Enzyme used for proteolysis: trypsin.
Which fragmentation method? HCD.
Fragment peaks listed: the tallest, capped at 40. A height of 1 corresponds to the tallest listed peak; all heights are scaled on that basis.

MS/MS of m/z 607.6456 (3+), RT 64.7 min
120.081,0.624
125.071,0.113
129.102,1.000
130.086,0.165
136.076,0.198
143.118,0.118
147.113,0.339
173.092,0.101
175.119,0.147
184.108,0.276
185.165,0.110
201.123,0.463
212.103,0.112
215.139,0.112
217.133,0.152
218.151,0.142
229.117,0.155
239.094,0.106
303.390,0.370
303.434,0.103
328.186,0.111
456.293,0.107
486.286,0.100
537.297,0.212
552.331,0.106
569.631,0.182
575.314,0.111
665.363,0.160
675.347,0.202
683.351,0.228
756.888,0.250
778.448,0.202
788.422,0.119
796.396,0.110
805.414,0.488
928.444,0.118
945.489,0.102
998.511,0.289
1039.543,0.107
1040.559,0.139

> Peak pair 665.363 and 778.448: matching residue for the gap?
That is a gap of 113.085, so it matches leucine or isoleucine (L/I) (residue mass 113.084).

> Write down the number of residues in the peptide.
Residue count: 16.

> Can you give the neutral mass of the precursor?
1819.915 Da, found by subtracting 1.00728 from the m/z and multiplying the difference by 3.

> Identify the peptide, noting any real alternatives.
1. NPPFTDDKQLQATFAK, probability 99%

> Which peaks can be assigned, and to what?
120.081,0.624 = imm. F
125.071,0.113 = none
129.102,1.000 = y1-H2O
130.086,0.165 = y1-NH3
136.076,0.198 = none
143.118,0.118 = none
147.113,0.339 = y1
173.092,0.101 = internal AT
175.119,0.147 = none
184.108,0.276 = a2
185.165,0.110 = none
201.123,0.463 = y2-NH3
212.103,0.112 = b2
215.139,0.112 = none
217.133,0.152 = none
218.151,0.142 = y2
229.117,0.155 = none
239.094,0.106 = none
303.390,0.370 = none
303.434,0.103 = none
328.186,0.111 = none
456.293,0.107 = none
486.286,0.100 = none
537.297,0.212 = y5
552.331,0.106 = none
569.631,0.182 = y15^3
575.314,0.111 = y10^2
665.363,0.160 = y6
675.347,0.202 = none
683.351,0.228 = y12^2
756.888,0.250 = y13^2
778.448,0.202 = y7
788.422,0.119 = none
796.396,0.110 = y14-H2O^2
805.414,0.488 = y14^2
928.444,0.118 = none
945.489,0.102 = none
998.511,0.289 = none
1039.543,0.107 = none
1040.559,0.139 = none